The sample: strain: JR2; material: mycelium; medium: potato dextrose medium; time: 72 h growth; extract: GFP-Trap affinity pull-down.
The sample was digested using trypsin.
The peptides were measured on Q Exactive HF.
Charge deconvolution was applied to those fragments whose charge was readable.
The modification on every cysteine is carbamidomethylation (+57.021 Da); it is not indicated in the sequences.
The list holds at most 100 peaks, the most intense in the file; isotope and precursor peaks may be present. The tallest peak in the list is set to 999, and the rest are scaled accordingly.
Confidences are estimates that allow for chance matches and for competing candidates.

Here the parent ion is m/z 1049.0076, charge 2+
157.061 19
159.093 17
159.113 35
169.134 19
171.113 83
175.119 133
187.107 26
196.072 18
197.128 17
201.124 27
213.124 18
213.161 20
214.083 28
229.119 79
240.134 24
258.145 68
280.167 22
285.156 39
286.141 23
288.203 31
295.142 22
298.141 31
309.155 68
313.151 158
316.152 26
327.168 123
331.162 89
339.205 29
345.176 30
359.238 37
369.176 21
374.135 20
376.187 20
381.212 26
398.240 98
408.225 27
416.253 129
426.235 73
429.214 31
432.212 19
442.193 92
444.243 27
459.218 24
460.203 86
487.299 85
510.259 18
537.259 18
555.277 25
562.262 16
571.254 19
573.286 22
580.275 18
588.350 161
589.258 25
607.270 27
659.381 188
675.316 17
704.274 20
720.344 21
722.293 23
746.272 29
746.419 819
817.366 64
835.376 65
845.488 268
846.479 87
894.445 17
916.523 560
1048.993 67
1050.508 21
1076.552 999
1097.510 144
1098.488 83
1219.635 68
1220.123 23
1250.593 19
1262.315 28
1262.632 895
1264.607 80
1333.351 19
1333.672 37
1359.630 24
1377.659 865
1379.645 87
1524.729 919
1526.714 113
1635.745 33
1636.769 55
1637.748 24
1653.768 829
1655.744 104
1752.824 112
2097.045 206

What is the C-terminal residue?
R (arginine).

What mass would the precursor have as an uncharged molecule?
2096.001 Da, found by subtracting 1.00728 from the m/z and multiplying the difference by 2.

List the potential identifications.
IGSSVEFDWCAVSATQALR (99%)

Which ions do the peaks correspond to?
175.119 y1; 288.203 y2; 359.238 y3; 487.299 y4; 588.350 y5; 659.381 y6; 746.419 y7; 845.488 y8; 916.523 y9; 1076.552 y10; 1262.632 y11; 1377.659 y12; 1524.729 y13; 1653.768 y14; 1752.824 y15; 171.113 b2; 258.145 b3; 345.176 b4; 444.243 b5; 573.286 b6; 835.376 b8; 1359.630 y12-H2O; 1635.745 y14-H2O; 240.134 b3-H2O; 327.168 b4-H2O; 426.235 b5-H2O; 555.277 b6-H2O; 817.366 b8-H2O; 416.253 a5; 159.113 int SV-CO; 187.107 int SV; 201.124 int VE-CO; 229.119 int VE; 298.141 int SVE-H2O; 316.152 int SVE; 331.162 int GSSV; 376.187 int VEF; 159.093 Imm-W

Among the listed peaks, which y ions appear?
y1, y2, y3, y4, y5, y6, y7, y8, y9, y10, y11, y12, y13, y14 and y15.